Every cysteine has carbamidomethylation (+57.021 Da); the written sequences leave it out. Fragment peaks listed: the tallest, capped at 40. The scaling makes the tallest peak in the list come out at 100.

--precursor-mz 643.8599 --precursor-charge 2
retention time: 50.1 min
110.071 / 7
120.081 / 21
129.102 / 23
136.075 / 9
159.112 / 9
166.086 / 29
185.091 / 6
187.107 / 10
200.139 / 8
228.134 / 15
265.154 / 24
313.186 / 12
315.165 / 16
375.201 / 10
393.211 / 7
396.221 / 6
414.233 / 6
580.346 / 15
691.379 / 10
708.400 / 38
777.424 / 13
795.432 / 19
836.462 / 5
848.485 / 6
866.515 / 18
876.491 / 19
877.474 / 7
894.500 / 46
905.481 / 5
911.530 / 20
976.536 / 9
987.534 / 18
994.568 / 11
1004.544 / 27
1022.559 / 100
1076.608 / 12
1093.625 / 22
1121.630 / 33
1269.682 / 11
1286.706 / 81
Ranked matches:
1. PSKGPLQSVQVF [99%]
PTMs: none
Monoisotopic mass: 1285.7030 Da
Explained intensity: 78%
Source protein: Small ribosomal subunit protein uS9 (Rps16, P14131)
Position in protein: 2-13
Species: Mus musculus
Observed mass: 1285.705 Da
Fragment assignments: 120.08: imm F; 159.11: internal-SV-CO; 166.09: y1; 185.09: b2; 187.11: internal-SV; 200.14: internal-VQ-CO; 228.13: internal-VQ; 265.15: y2; 313.19: b3; 315.17: internal-QSV; 375.20: y3-H2O; 393.21: y3; 396.22: internal-GPLQ; 414.23: internal-SVQV; 580.35: b6; 691.38: b7-NH3; 708.40: b7; 777.42: b8-H2O; 795.43: b8; 876.49: b9-H2O; 877.47: b9-NH3; 894.50: b9; 994.57: a10; 1004.54: b10-H2O; 1022.56: b10; 1121.63: b11; 1286.71: prec

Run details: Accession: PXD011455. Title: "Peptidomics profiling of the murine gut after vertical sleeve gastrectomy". The sample was prepared from Mus musculus. Conditions of this sample: extract: 80% acetonitrile supernatant, HLB solid phase extraction, reduced and alkylated peptides. These peptides were analyzed without prior protease digestion. Recorded on Q Exactive.